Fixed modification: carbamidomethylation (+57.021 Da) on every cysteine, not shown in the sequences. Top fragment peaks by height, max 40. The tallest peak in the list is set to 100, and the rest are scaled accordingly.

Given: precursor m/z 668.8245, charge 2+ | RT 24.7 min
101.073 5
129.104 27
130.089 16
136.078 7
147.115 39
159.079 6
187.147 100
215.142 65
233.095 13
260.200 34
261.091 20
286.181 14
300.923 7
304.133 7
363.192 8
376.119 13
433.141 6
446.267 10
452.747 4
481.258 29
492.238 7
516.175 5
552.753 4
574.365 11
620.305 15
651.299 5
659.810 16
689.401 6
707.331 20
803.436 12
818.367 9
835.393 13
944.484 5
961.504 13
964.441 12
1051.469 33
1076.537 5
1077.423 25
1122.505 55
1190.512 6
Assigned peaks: 147.115 (y1 +K); 363.192 (y3 +SE); 492.238 (y4 +E); 707.331 (y7 +SGA); 835.393 (y8 +Q); 964.441 (y9 +E); 1051.469 (y10 +S); 1122.505 (y11 +A); 215.142 (b2 +TL); 286.181 (b3 +A); 129.104 (y1-H2O); 130.089 (y1-NH3); 818.367 (y8-NH3); 552.753 (y11-H2O 2+); 187.147 (a2); 159.079 (internal AS); 101.073 (immonium Q)
Likeliest peptide: TLASEQSGAESEK (confident, 99%)
Elemental formula: C53H89N15O25
Calculated mass: 1335.6154 Da
Intensity explained: 61%
Cleavages seen: 8 of 12
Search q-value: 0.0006
From protein: NlpC/P60 family protein (RAK27_08895, A0AAW9JQM7)
Location: 201-213
Taxon: Carnobacterium maltaromaticum

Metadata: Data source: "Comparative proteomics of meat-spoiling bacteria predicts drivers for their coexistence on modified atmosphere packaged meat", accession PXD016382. Recorded for this sample: material: bacterial cells; medium: meat simulation medium; time: exponential growth phase. Cleaved with trypsin. The peptide ions were fragmented by HCD; the mass spectrometer was Q Exactive HF-X.